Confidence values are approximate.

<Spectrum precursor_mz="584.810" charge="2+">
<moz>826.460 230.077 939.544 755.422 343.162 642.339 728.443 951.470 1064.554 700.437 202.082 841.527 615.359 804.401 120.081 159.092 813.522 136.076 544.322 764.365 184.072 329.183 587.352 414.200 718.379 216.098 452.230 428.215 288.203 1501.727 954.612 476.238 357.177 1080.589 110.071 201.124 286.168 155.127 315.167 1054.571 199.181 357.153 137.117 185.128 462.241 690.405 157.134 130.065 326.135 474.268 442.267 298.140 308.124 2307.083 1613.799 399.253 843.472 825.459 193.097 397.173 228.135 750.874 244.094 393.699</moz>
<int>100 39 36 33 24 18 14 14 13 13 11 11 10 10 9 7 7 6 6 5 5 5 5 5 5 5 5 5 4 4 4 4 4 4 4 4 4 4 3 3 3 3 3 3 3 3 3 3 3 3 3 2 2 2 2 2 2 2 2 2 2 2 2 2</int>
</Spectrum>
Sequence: NDIAINELMK(+8)
ID confidence: 0.99
Modifications: a heavy SILAC label on K10 | Intensity explained: 59% | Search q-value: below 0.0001 | Organism: Homo sapiens | Observed mass: 1167.605 Da
Ions assigned: 137.117 y1-18; 155.127 y1; 157.134 IA-28 internal; 185.128 IA internal; 202.082 a2; 216.098 NE-28 internal; 228.135 IN internal; 230.077 b2; 244.094 NE internal; 286.168 y2; 315.167 a3; 326.135 b3-17; 343.162 b3; 357.177 INE internal; 397.173 b4-17; 399.253 y3; 414.200 b4; 428.215 AINE internal; 642.339 y5; 755.422 y6; 826.460 y7; 939.544 y8; 1054.571 y9

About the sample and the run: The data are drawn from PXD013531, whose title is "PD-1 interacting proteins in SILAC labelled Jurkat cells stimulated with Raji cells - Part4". The biological source of the sample is Homo sapiens. Experimental condition: strain: Jurkat T cells with heavy-labelled Raji B cells; material: PD-1-OST affinity-purified complexes from cell lysate; extract: Strep-Tactin affinity purification. The protease here was trypsin. Measured on Orbitrap Fusion Lumos. Fragment m/z values are singly charged equivalents where a charge could be assigned, and as recorded otherwise.